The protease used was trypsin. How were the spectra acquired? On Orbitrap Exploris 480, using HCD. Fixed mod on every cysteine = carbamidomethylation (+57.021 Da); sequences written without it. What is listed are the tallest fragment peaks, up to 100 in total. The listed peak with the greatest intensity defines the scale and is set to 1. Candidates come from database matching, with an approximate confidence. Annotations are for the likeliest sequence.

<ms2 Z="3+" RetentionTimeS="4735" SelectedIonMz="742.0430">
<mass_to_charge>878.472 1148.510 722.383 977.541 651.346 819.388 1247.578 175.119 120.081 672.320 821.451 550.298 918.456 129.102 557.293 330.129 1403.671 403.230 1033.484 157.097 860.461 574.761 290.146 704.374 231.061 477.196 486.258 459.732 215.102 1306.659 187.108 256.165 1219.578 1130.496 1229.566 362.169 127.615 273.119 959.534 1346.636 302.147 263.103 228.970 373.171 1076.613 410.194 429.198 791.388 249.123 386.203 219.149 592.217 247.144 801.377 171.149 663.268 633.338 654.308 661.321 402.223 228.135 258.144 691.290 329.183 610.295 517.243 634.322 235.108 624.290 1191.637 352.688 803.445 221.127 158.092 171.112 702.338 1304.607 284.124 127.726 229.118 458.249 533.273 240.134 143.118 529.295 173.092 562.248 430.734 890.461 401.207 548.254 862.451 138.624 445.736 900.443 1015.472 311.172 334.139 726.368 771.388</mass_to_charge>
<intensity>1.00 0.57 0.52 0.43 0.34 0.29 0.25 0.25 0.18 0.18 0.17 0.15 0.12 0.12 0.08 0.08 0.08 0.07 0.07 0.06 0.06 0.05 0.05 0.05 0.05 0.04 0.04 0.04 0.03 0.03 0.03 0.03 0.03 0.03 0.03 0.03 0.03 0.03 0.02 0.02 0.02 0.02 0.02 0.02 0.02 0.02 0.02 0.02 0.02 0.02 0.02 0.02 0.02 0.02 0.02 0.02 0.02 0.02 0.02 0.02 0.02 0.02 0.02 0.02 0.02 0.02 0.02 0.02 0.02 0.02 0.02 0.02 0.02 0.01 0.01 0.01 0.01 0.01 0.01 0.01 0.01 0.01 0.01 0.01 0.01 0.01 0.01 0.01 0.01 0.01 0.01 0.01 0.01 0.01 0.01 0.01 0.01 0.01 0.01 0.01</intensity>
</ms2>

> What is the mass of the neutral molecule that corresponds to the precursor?
Neutral mass = 3 × (m/z − 1.00728) = 2223.107 Da.

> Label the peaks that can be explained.
175.119 y1 +R, 290.146 y2 +D, 403.230 y3 +L, 550.298 y4 +F, 651.346 y5 +T, 722.383 y6 +A, 821.451 y7 +V, 878.472 y8 +G, 977.541 y9 +V, 1076.613 y10 +V, 1191.637 y11 +D, 1306.659 y12 +D, 258.144 b2 +KE, 373.171 b3 +D, 486.258 b4 +L, 557.293 b5 +A, 672.320 b6 +D, 819.388 b7 +F, 410.194 b7²⁺, 918.456 b8 +V, 459.732 b8²⁺, 1033.484 b9 +D, 517.243 b9²⁺, 1148.510 b10 +D, 574.761 b10²⁺, 1247.578 b11 +V, 624.290 b11²⁺, 1346.636 b12 +V, 1403.671 b13 +G, 702.338 b13²⁺, 158.092 y1-NH3, 273.119 y2-NH3, 386.203 y3-NH3, 533.273 y4-NH3, 633.338 y5-H2O, 634.322 y5-NH3, 704.374 y6-H2O, 352.688 y6-H2O²⁺, 803.445 y7-H2O, 402.223 y7-H2O²⁺, 860.461 y8-H2O, 430.734 y8-H2O²⁺, 959.534 y9-H2O, 240.134 b2-H2O, 654.308 b6-H2O, 801.377 b7-H2O, 900.443 b8-H2O, 1015.472 b9-H2O, 1130.496 b10-H2O, 1229.566 b11-H2O, 529.295 a5, 791.388 a7, 890.461 a8, 1219.578 a11, 129.102 internal VG-CO, 143.118 internal VA-CO, 157.097 internal VG, 171.112 internal VA, 173.092 internal AT, 187.108 internal VD-CO, 215.102 internal VD, 219.149 internal FV-CO, 221.127 internal TF-CO, 228.135 internal GVA, 229.118 internal DL, 231.061 internal DD, 235.108 internal DF-CO, 247.144 internal FV, 249.123 internal TF, 256.165 internal VVG, 263.103 internal DF, 329.183 internal GVAT, 330.129 internal VDD, 334.139 internal ADF, 362.169 internal DFV, 429.198 internal EDLA, 477.196 internal DFVD, 120.081 imm(F)

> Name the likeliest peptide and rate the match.
KEDLADFVDDVVGVATFLDR (very high)

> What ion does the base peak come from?
m/z 878.472 is y8: the last 8 residues (GVATFLDR), charge 1+.

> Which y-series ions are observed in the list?
y1, y2, y3, y4, y5, y6, y7, y8, y9, y10, y11 and y12.

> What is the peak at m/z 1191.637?
m/z 1191.637 corresponds to y11, i.e. the last 11 residues (DVVGVATFLDR), charge 1+.